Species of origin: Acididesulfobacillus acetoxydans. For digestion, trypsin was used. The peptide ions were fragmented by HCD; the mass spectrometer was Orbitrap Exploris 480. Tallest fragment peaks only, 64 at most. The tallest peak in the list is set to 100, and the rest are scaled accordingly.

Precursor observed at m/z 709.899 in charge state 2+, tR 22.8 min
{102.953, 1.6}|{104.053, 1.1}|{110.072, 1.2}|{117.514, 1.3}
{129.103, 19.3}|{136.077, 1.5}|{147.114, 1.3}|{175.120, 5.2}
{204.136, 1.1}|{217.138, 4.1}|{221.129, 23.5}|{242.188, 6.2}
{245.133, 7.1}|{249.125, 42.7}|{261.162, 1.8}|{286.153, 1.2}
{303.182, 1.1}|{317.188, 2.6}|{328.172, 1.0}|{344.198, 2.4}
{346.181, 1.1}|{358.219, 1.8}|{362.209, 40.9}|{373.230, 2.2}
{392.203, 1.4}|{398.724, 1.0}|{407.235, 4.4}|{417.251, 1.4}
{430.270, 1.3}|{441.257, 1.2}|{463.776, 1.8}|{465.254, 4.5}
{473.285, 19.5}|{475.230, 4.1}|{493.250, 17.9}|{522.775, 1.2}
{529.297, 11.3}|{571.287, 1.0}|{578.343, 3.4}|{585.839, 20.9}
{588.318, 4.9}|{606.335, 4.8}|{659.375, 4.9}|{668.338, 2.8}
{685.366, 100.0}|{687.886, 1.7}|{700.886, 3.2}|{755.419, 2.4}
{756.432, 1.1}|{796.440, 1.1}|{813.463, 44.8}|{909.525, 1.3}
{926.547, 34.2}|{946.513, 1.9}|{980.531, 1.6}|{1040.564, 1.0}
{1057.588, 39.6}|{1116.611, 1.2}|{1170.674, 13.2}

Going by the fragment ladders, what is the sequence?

The precursor ion at m/z 709.899 carries charge 2+, so its neutral mass is 1417.783 Da.

We read the y series from the C-terminus, starting from water plus a proton (19.018):
y1 175.120: +156.102 = R
y2 303.182: +128.062 = Q
y4 473.285: +170.103 = possibly A + V, or G + L/I
y5 588.318: +115.033 = D
y6 685.366: +97.048 = P
y7 813.463: +128.097 = K
y8 926.547: +113.084 = L/I
y9 1057.588: +131.041 = M
y10 1170.674: +113.086 = L/I
Remainder from the last y ion to MH+: 248.12 = possibly F + T

The b ions, taken from the N-terminus, build up from a proton (1.007):
b2 249.125: +248.118 = possibly F + T
b3 362.209: +113.084 = L/I
b4 493.250: +131.041 = M
b5 606.335: +113.085 = L/I
b? 946.513: +340.178 = a gap that this step does not resolve
b? 1116.611: +170.098 = possibly A + V, or G + L/I
Step from the last b ion to MH+ less water: 284.17 = possibly Q + R

Combined: [gap 248.118]LMLKPD[gap 170.098]QR. These steps give only the mass of each gap. Each L may be isoleucine.

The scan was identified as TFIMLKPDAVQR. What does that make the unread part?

248.118 Da is TF, whose residues add up to 248.116.
170.098 Da is AV, whose residues add up to 170.106.
The peptide's calculated mass is 1417.775 Da.

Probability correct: 0.99
Ions assigned:
ion	m/z
y6	685.366
y7	813.463
b2	249.125
b3	362.209
y9	1057.588
y8	926.547
a2	221.129
y10^2+	585.839
y4	473.285
b4	493.250
y10	1170.674
y9^2+	529.297
internal IM	245.133
internal LK	242.188
y1	175.120
y5	588.318
y11^2+	659.375
b5	606.335
a4	465.254
y7^2+	407.235
internal IM-CO	217.138
a5	578.343
y6-NH3	668.338
b3-H2O	344.198
internal MLK	373.230
b8	946.513
y8^2+	463.776
internal FI	261.162
internal IML	358.219
internal FIM	392.203
y8-NH3	909.525
b10	1116.611
y2-NH3	286.153
Imm-M	104.053
y2	303.182
y7-NH3	796.440
y7-NH3^2+	398.724
y9-NH3	1040.564
y5-NH3	571.287